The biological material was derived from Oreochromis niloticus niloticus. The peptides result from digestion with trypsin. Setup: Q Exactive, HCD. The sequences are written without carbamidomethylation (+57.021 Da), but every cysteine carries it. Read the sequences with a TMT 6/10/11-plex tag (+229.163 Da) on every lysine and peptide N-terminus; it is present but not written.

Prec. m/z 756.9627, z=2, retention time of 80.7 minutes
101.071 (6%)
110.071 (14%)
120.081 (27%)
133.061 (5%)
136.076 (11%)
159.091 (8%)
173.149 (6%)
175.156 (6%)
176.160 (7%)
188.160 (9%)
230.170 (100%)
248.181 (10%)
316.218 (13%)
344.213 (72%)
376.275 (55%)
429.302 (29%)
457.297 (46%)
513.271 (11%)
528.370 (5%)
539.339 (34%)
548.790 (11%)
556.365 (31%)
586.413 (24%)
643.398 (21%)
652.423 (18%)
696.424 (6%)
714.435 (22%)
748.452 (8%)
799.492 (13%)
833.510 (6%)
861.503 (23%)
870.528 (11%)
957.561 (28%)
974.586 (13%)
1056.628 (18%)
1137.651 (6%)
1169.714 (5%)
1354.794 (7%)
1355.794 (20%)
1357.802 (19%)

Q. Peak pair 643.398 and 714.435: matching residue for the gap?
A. The observed gap, 71.037, agrees with the residue mass of alanine (A), 71.037.

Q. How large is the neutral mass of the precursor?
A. From (m/z − 1.00728) × 2 we get 1511.911 Da.

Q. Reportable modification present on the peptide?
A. No modifications to list.

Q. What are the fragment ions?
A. 376.275 = y1, 539.339 = y2, 652.423 = y3, 799.492 = y4, 870.528 = y5, 957.561 = y6, 1056.628 = y7, 1169.714 = y8, 344.213 = b1, 457.297 = b2, 556.365 = b3, 643.398 = b4, 714.435 = b5, 861.503 = b6, 974.586 = b7, 1137.651 = b8, 696.424 = b5-H2O, 316.218 = a1, 429.302 = a2, 528.370 = a3, 833.510 = a6, 748.452 = precursor-NH3++, 120.081 = Imm-F, 136.076 = Imm-Y, 230.170 = intact tag

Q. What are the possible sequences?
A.
1. NIVSAFLYK (99%)

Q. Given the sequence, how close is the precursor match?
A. The theoretical m/z is 756.9631, which gives an error of -0.6 ppm.